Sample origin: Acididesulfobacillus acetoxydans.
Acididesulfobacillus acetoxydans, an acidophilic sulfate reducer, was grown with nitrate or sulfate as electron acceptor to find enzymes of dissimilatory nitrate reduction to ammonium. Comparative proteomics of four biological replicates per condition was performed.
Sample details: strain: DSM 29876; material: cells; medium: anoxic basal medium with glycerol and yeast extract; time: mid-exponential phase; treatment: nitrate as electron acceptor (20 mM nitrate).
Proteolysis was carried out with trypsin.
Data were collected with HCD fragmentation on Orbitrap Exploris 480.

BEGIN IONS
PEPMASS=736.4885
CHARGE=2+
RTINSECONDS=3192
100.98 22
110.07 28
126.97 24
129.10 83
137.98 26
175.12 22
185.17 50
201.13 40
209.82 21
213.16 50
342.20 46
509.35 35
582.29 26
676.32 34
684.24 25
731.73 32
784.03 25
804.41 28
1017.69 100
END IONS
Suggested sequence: VIELPPPLLVLLR
Match confidence: strong
Other contenders: none close
Modifications: none
Calculated monoisotopic mass: 1470.9538 Da
Matched intensity: 42%
Bonds covered: 4 of 12
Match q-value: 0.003
Protein's organism: Acididesulfobacillus acetoxydans
Observed mass: 1470.962 Da
Residues the ladder does not order: V1-I2, P5-L12
Explained peaks:
y1: 175.12
y9: 1017.69
y9 2+: 509.35
b2: 213.16
b3: 342.20
a2: 185.17